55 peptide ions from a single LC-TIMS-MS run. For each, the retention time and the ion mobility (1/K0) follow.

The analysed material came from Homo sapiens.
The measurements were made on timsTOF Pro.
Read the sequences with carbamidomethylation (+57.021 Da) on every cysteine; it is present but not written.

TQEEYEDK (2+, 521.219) RT 4.7 min; 1/K0 = 0.851
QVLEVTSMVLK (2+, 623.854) RT 66.3 min; 1/K0 = 0.941
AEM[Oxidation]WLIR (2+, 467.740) RT 47.9 min; 1/K0 = 0.836
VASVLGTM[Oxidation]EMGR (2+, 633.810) RT 41.1 min; 1/K0 = 0.965
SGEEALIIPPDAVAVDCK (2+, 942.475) RT 70.3 min; 1/K0 = 1.134
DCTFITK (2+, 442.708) RT 32.1 min; 1/K0 = 0.805
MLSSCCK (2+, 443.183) RT 9.8 min; 1/K0 = 0.775
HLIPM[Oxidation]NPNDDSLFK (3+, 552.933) RT 52.7 min; 1/K0 = 0.845
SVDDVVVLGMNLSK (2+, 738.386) RT 76.8 min; 1/K0 = 1.019
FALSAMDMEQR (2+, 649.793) RT 57.8 min; 1/K0 = 0.953
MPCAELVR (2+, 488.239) RT 37.8 min; 1/K0 = 0.837
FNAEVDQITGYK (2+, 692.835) RT 52.1 min; 1/K0 = 0.941
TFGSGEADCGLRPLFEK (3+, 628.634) RT 58.5 min; 1/K0 = 0.940
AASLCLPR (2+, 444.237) RT 38.4 min; 1/K0 = 0.805
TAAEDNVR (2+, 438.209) RT 2.9 min; 1/K0 = 0.791
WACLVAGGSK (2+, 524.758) RT 39.2 min; 1/K0 = 0.853
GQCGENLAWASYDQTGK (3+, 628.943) RT 49.7 min; 1/K0 = 0.901
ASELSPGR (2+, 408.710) RT 15.0 min; 1/K0 = 0.762
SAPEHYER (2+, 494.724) RT 0.0 min; 1/K0 = 0.818
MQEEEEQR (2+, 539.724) RT 4.8 min; 1/K0 = 0.859
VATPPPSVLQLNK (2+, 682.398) RT 52.3 min; 1/K0 = 0.985
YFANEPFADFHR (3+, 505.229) RT 55.5 min; 1/K0 = 0.806
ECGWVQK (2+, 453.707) RT 22.0 min; 1/K0 = 0.810
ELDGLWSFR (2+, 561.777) RT 74.6 min; 1/K0 = 0.882
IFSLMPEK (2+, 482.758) RT 56.6 min; 1/K0 = 0.822
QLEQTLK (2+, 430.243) RT 21.6 min; 1/K0 = 0.809
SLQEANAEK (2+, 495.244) RT 10.7 min; 1/K0 = 0.817
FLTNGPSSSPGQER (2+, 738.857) RT 32.5 min; 1/K0 = 0.990
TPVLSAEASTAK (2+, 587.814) RT 31.6 min; 1/K0 = 0.915
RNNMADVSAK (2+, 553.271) RT 9.4 min; 1/K0 = 0.864
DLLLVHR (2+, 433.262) RT 41.3 min; 1/K0 = 0.803
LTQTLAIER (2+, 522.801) RT 38.7 min; 1/K0 = 0.857
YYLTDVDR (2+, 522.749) RT 41.0 min; 1/K0 = 0.872
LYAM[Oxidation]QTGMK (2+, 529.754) RT 24.4 min; 1/K0 = 0.881
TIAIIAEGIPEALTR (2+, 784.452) RT 83.1 min; 1/K0 = 1.045
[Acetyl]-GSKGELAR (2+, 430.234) RT 10.9 min; 1/K0 = 0.783
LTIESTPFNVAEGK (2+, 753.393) RT 62.4 min; 1/K0 = 1.012
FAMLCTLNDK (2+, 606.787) RT 55.5 min; 1/K0 = 0.932
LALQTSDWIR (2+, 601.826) RT 63.1 min; 1/K0 = 0.931
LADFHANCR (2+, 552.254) RT 21.8 min; 1/K0 = 0.870
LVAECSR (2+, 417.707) RT 13.5 min; 1/K0 = 0.775
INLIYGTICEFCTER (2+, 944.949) RT 83.1 min; 1/K0 = 1.134
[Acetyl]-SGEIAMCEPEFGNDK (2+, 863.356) RT 64.6 min; 1/K0 = 1.088
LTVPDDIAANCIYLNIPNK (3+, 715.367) RT 81.9 min; 1/K0 = 0.947
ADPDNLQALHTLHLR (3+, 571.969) RT 52.0 min; 1/K0 = 0.892
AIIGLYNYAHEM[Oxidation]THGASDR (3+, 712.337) RT 44.4 min; 1/K0 = 0.948
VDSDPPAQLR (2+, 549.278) RT 29.7 min; 1/K0 = 0.864
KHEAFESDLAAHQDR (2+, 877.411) RT 21.9 min; 1/K0 = 1.079
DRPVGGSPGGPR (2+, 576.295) RT 15.4 min; 1/K0 = 0.850
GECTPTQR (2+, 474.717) RT 1.2 min; 1/K0 = 0.795
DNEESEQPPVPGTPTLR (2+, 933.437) RT 51.1 min; 1/K0 = 1.100
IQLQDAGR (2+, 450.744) RT 26.0 min; 1/K0 = 0.800
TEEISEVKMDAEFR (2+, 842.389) RT 47.6 min; 1/K0 = 1.068
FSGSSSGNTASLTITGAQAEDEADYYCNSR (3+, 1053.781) RT 60.3 min; 1/K0 = 1.202
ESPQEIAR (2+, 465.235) RT 20.6 min; 1/K0 = 0.817